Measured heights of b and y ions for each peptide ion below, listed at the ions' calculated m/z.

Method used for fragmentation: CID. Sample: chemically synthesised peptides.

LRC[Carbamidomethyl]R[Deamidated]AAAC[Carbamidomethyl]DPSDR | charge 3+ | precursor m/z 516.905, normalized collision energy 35
175.119 -- 900 y1
189.093 -- 200 y3 2+
237.619 -- 1300 y4 2+
270.192 -- 600 b2
290.146 -- 300 y2
294.158 -- 800 b4 2+
295.132 -- 800 y5 2+
329.676 -- 600 b5 2+
365.195 -- 1899 b6 2+
375.148 -- 3401 y6 2+
377.178 -- 1200 y3
400.713 -- 3201 b7 2+
410.666 -- 3899 y7 2+
430.223 -- 1000 b3
446.185 -- 2200 y8 2+
474.231 -- 10000 y4
480.729 -- 3401 b8 2+
481.703 -- 3000 y9 2+
538.242 -- 9302 b9 2+
560.246 -- 500 y10 2+
587.308 -- 1000 b4
589.258 -- 7100 y5
630.285 -- 400 b11 2+
640.261 -- 500 y11 2+
658.345 -- 2700 b5
687.798 -- 1300 b12 2+
718.312 -- 100 y12 2+
729.382 -- 3000 b6
749.288 -- 6802 y6
800.420 -- 2300 b7
820.325 -- 3999 y7
891.362 -- 1000 y8
960.450 -- 300 b8
962.400 -- 200 y9
1075.477 -- 700 b9

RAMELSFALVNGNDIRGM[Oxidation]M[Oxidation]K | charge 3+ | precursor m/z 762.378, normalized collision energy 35
228.146 -- 200 b2
244.618 -- 400 b4 2+
294.148 -- 300 y2
301.160 -- 200 b5 2+
359.186 -- 700 b3
384.199 -- 2100 y6 2+
418.210 -- 1100 b7 2+
453.729 -- 4700 b8 2+
488.229 -- 2300 b4
498.205 -- 1400 y4
498.734 -- 700 y8 2+
510.271 -- 3501 b9 2+
527.244 -- 1300 y9 2+
559.805 -- 1600 b10 2+
584.266 -- 2400 y10 2+
601.313 -- 1300 b5
616.826 -- 1200 b11 2+
633.800 -- 1500 y11 2+
645.337 -- 900 b12 2+
654.306 -- 1801 y5
688.345 -- 3000 b6
690.342 -- 1899 y12 2+
702.359 -- 1899 b13 2+
725.861 -- 4399 y13 2+
767.390 -- 700 y6
816.414 -- 300 b15 2+
835.413 -- 2800 b7
842.911 -- 300 y15 2+
882.417 -- 1300 y7
894.465 -- 2200 b16 2+
899.453 -- 1801 y16 2+
906.450 -- 10000 b8
922.975 -- 1500 b17 2+
996.460 -- 2600 y8
1019.534 -- 9199 b9
1029.495 -- 1000 y18 2+
1053.482 -- 4500 y9
1065.013 -- 600 y19 2+
1070.011 -- 2300 b19 2+
1118.603 -- 2300 b10
1167.525 -- 3301 y10
1232.646 -- 700 b11
1266.593 -- 1500 y11
1289.667 -- 300 b12
1379.677 -- 400 y12
1450.714 -- 200 y13
1518.737 -- 1801 b14
1631.821 -- 200 b15

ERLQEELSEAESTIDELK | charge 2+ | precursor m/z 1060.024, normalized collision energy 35
389.239 -- 2800 y3
399.235 -- 600 b3
504.266 -- 3000 y4
527.294 -- 1000 b4
557.772 -- 200 b9 2+
567.780 -- 200 y10 2+
593.291 -- 500 b10 2+
611.296 -- 100 y11 2+
617.350 -- 2200 y5
656.336 -- 3101 b5
657.812 -- 1100 b11 2+
701.328 -- 400 b12 2+
718.398 -- 2200 y6
732.359 -- 100 y13 2+
751.852 -- 600 b13 2+
785.379 -- 4399 b6
796.880 -- 200 y14 2+
805.430 -- 7300 y7
808.394 -- 400 b14 2+
860.910 -- 300 y15 2+
865.908 -- 1000 b15 2+
898.463 -- 5801 b7
917.452 -- 600 y16 2+
930.429 -- 1400 b16 2+
934.473 -- 2700 y8
985.495 -- 3201 b8
986.971 -- 1700 b17 2+
995.502 -- 8701 y17 2+
1005.510 -- 6802 y9
1114.537 -- 8198 b9
1134.552 -- 1899 y10
1185.575 -- 5498 b10
1221.584 -- 4600 y11
1314.617 -- 10000 b11
1334.669 -- 3799 y12
1401.649 -- 3799 b12
1463.711 -- 2900 y13
1502.697 -- 1801 b13
1592.754 -- 800 y14
1615.781 -- 4399 b14
1720.812 -- 300 y15
1730.808 -- 9102 b15
1833.896 -- 900 y16
1859.850 -- 5698 b16
1972.935 -- 2100 b17

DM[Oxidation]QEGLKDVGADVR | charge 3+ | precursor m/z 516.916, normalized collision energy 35
175.119 -- 600 y1
230.629 -- 100 y4 2+
259.140 -- 200 y5 2+
263.070 -- 700 b2
274.187 -- 10000 y2
308.674 -- 300 y6 2+
366.188 -- 200 y7 2+
389.214 -- 700 y3
391.128 -- 1000 b3
409.689 -- 600 b7 2+
430.235 -- 1300 y8 2+
460.251 -- 1700 y4
467.203 -- 2900 b8 2+
486.777 -- 400 y9 2+
545.248 -- 600 b10 2+
577.192 -- 200 b5
579.809 -- 1200 y11 2+
580.766 -- 900 b11 2+
616.341 -- 900 y6
638.280 -- 3799 b12 2+
643.839 -- 3799 y12 2+
687.814 -- 400 b13 2+
690.276 -- 1300 b6
717.356 -- 200 y13 2+
731.368 -- 1100 y7
818.371 -- 200 b7
933.398 -- 1200 b8
1032.467 -- 300 b9

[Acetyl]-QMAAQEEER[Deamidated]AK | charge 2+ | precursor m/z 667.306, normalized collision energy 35
218.150 -- 1200 y2
302.117 -- 3899 b2
373.154 -- 4700 b3
375.235 -- 2300 y3
381.685 -- 400 y6 2+
444.191 -- 6401 b4
481.233 -- 400 y8 2+
504.278 -- 2700 y4
516.751 -- 2600 y9 2+
558.735 -- 1200 b9 2+
572.250 -- 2400 b5
582.272 -- 10000 y10 2+
594.253 -- 800 b10 2+
633.320 -- 3000 y5
701.292 -- 2900 b6
762.363 -- 4800 y6
830.335 -- 2200 b7
890.421 -- 4600 y7
959.378 -- 2600 b8
961.458 -- 5298 y8
1032.496 -- 2400 y9
1116.463 -- 1000 b9
1163.536 -- 1899 y10
1187.500 -- 4199 b10

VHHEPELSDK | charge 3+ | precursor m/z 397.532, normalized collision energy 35
147.113 -- 1300 y1
175.090 -- 200 y3 2+
187.600 -- 100 b3 2+
231.632 -- 300 y4 2+
237.135 -- 1300 b2
252.122 -- 1700 b4 2+
262.140 -- 400 y2
296.153 -- 300 y5 2+
300.648 -- 1300 b5 2+
344.679 -- 10000 y6 2+
349.172 -- 2800 y3
365.169 -- 5801 b6 2+
374.194 -- 2200 b3
409.201 -- 300 y7 2+
421.711 -- 2500 b7 2+
462.256 -- 4600 y4
465.227 -- 800 b8 2+
477.730 -- 2900 y8 2+
503.236 -- 3501 b4
522.741 -- 4900 b9 2+
546.259 -- 6201 y9 2+
591.298 -- 800 y5
688.351 -- 1801 y6
729.331 -- 600 b6
817.394 -- 300 y7
842.416 -- 100 b7

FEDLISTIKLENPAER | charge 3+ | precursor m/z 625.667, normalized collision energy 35
236.629 -- 100 y4 2+
277.118 -- 1100 b2
358.172 -- 100 y6 2+
392.145 -- 1000 b3
472.251 -- 600 y4
478.762 -- 600 y8 2+
505.229 -- 800 b4
535.304 -- 400 y9 2+
580.832 -- 200 b10 2+
586.294 -- 1600 y5
618.313 -- 600 b5
645.353 -- 200 b11 2+
685.886 -- 4299 y12 2+
702.374 -- 100 b12 2+
705.345 -- 100 b6
715.337 -- 700 y6
742.428 -- 1200 y13 2+
799.941 -- 10000 y14 2+
806.393 -- 200 b7
828.421 -- 1100 y7
864.462 -- 1000 y15 2+
919.477 -- 200 b8
956.516 -- 200 y8

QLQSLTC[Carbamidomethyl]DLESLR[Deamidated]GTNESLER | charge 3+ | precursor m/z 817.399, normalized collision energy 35
242.150 -- 100 b2
304.162 -- 800 y2
370.208 -- 500 b3
417.246 -- 900 y3
424.709 -- 200 y7 2+
457.241 -- 200 b4
504.278 -- 2200 y4
531.762 -- 700 y9 2+
570.325 -- 1200 b5
588.304 -- 400 y10 2+
631.820 -- 1000 y11 2+
633.320 -- 2000 y5
671.372 -- 300 b6
696.342 -- 300 y12 2+
747.363 -- 2000 y6
752.884 -- 400 y13 2+
773.383 -- 900 b13 2+
801.893 -- 1600 b14 2+
810.397 -- 200 y14 2+
831.403 -- 600 b7
848.411 -- 1300 y7
852.417 -- 200 b15 2+
890.413 -- 900 y15 2+
905.432 -- 10000 y8
909.439 -- 100 b16 2+
940.936 -- 2700 y16 2+
946.430 -- 300 b8
973.960 -- 1600 b17 2+
997.478 -- 500 y17 2+
1017.476 -- 300 b18 2+
1040.994 -- 900 y18 2+
1059.514 -- 600 b9
1062.517 -- 2500 y9
1074.018 -- 300 b19 2+
1105.024 -- 300 y19 2+
1138.539 -- 600 b20 2+
1175.601 -- 300 y10
1188.557 -- 1700 b10
1262.634 -- 300 y11
1275.589 -- 1100 b11
1388.673 -- 700 b12
1545.758 -- 200 b13

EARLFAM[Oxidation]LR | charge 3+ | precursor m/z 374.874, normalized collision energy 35
175.119 -- 1100 y1
201.087 -- 200 b2
218.123 -- 500 y3 2+
235.640 -- 600 b4 2+
253.641 -- 3999 y4 2+
288.203 -- 1600 y2
309.174 -- 2800 b5 2+
327.176 -- 8701 y5 2+
344.692 -- 3601 b6 2+
357.188 -- 4399 b3
383.718 -- 100 y6 2+
418.210 -- 1600 b7 2+
435.238 -- 3899 y3
470.272 -- 10000 b4
474.752 -- 700 b8 2+
506.276 -- 8301 y4
617.341 -- 2900 b5
653.344 -- 1899 y5
688.378 -- 400 b6
835.413 -- 100 b7